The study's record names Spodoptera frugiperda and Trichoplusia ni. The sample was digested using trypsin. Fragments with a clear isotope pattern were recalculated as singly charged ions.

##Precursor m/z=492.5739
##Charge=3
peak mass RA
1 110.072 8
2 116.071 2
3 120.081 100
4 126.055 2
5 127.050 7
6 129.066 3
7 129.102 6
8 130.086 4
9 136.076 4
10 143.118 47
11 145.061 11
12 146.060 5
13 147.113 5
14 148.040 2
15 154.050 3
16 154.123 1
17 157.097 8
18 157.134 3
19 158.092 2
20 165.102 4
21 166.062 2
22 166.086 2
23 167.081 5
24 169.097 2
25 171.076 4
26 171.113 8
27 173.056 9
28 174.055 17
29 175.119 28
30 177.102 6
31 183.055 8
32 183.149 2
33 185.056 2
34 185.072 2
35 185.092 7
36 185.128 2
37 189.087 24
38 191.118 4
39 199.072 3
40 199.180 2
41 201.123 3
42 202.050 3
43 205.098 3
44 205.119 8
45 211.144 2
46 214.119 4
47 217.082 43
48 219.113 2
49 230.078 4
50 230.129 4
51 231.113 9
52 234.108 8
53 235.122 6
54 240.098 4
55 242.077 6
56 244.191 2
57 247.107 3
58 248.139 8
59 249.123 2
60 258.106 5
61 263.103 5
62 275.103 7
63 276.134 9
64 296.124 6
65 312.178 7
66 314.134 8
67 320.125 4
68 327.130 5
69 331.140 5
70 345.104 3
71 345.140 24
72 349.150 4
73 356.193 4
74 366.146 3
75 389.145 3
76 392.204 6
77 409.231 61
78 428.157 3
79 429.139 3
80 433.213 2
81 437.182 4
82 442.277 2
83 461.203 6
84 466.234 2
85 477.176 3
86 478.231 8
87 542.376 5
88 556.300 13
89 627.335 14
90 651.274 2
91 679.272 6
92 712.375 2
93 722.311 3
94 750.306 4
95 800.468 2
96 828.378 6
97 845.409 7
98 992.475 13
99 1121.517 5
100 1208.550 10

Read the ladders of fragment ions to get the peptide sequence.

Given a precursor m/z of 492.5739 and a charge of 3+, the neutral mass equals 1474.700 Da.

Series: y; read from: C-terminus; start: water plus a proton (19.018):
y1 175.119: +156.101 = R
y2 312.178: +137.059 = H
y3 409.231: +97.053 = P
y4 556.300: +147.069 = F
y5 627.335: +71.035 = A
y(n) 845.409: +218.074 = possibly A + M(+15.99), or M + S (order not shown)
y(n) 992.475: +147.066 = F
y(n) 1121.517: +129.042 = E
y(n) 1208.550: +87.033 = S
From the last y ion up to MH+: 267.16 = unidentified residues

Sequence with mass gaps: (267.16 Da)SEF(218.074 Da)AFPHR.

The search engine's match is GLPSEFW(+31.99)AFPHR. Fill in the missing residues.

GLP accounts for the 267.16 gap (calc. 267.158).
W(+31.99) accounts for the 218.074 gap (calc. 218.069).
The whole peptide comes to 1474.699 Da, against 1474.700 measured.

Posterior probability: 0.90
Assigned peaks: 175.119 = y1; 312.178 = y2; 409.231 = y3; 205.119 = y3++; 556.300 = y4; 627.335 = y5; 845.409 = y6; 992.475 = y7; 1121.517 = y8; 1208.550 = y9; 171.113 = b2; 158.092 = y1-NH3; 392.204 = y3-NH3; 828.378 = y6-NH3; 466.234 = b5-H2O; 143.118 = a2; 157.097 = internal-PS-CO; 167.081 = internal-PS-H2O; 183.149 = internal-LP-CO; 185.092 = internal-PS; 189.087 = internal-SE-CO; 191.118 = internal-AF-CO; 199.072 = internal-SE-H2O; 211.144 = internal-LP; 217.082 = internal-SE; 219.113 = internal-AF; 296.124 = internal-PSE-H2O; 314.134 = internal-PSE; 366.146 = internal-FW(+31.99); 437.182 = internal-FW(+31.99)A; 461.203 = internal-PSEF; 679.272 = internal-PSEFW(+31.99); 750.306 = internal-PSEFW(+31.99)A; 110.072 = imm H; 120.081 = imm F